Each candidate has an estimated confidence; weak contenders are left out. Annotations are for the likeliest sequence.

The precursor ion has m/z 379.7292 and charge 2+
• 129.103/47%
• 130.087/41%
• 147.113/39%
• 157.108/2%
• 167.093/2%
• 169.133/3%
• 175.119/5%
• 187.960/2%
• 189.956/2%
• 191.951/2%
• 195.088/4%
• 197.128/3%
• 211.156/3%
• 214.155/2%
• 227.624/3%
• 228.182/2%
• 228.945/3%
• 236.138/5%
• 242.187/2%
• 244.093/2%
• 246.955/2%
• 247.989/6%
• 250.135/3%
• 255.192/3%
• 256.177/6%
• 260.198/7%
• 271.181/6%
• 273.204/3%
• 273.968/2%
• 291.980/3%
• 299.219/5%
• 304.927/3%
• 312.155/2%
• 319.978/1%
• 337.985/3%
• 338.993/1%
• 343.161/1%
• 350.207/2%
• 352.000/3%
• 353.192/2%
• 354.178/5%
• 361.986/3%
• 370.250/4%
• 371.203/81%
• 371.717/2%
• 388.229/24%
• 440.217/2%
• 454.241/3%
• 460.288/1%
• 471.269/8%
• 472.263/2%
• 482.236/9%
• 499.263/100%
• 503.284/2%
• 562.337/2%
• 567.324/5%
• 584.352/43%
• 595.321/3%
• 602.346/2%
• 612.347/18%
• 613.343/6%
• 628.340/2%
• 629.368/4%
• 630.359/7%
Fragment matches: 147.113: y1 +K, 503.284: y5, 602.346: y6 +V, 256.177: b2 +RV, 612.347: b6, 129.103: y1-H2O, 130.087: y1-NH3, 595.321: b6-NH3, 228.182: a2, 584.352: a6
Best hit: RVPTGTK
P(correct): 50%
Observed mass: 757.444 Da

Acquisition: The study examines the function and protein binding partners of the bacterial sulfonolipid IOR-1A, an inhibitor of rosette formation in the choanoflagellate Salpingoeca rosetta. Synthetic photoaffinity IOR probes were applied to live cells or lysates of S. rosetta and of the bacteria Algoriphagus machipongonensis and Echinicola pacifica. After UV crosslinking, probe-bound proteins were enriched and identified by chemical proteomics. Cleavage enzyme: trypsin.